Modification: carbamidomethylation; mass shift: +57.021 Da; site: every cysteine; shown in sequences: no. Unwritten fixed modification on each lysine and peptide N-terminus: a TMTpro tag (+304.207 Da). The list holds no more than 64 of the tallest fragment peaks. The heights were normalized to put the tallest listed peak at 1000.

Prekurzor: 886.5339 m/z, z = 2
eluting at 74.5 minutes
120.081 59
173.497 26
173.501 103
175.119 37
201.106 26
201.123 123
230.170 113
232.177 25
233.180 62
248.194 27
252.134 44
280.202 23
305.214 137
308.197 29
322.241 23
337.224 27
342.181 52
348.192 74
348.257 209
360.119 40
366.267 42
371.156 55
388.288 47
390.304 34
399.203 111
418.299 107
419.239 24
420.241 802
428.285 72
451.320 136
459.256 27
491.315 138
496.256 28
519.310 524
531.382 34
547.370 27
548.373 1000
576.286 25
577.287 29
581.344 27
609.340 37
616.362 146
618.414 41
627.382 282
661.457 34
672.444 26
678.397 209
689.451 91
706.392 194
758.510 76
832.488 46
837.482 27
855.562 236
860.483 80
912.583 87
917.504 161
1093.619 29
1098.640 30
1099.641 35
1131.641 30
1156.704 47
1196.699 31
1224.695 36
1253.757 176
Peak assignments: 451.320 -> y1 +K, 548.373 -> y2 +P, 661.457 -> y3 +I, 758.510 -> y4 +P, 855.562 -> y5 +P, 428.285 -> y5++, 912.583 -> y6 +G, 1156.704 -> y8 +PF, 1253.757 -> y9 +P, 627.382 -> y9++, 420.241 -> b1 +D, 519.310 -> b2 +V, 616.362 -> b3 +P, 860.483 -> b5 +PF, 917.504 -> b6 +G, 1224.695 -> b9 +PPI, 491.315 -> a2, 832.488 -> a5, 1196.699 -> a9, 252.134 -> int GPP, 308.197 -> int PPI, 342.181 -> int PPF, 399.203 -> int PPFG, 496.256 -> int PPFGP, 609.340 -> int PFGPPI, 120.081 -> imm F, 305.214 -> tag ion
Plausible peptides:
1. DVPPFGPPIPK 0.99
Modifications: only the fixed ones | Theoretical neutral mass: 1771.0529 Da | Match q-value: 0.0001 | Protein: Signal-induced proliferation-associated 1 like 2 (Sipa1l2, F1M8G8) | Species: Rattus norvegicus | Neutral mass: 1771.053 Da | Order taken from the database: P4-F5

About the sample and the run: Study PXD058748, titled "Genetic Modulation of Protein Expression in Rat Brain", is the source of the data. Sampled organism(s): Rattus norvegicus. Digestion of the proteins employed trypsin. Data were collected with HCD fragmentation on Orbitrap Fusion.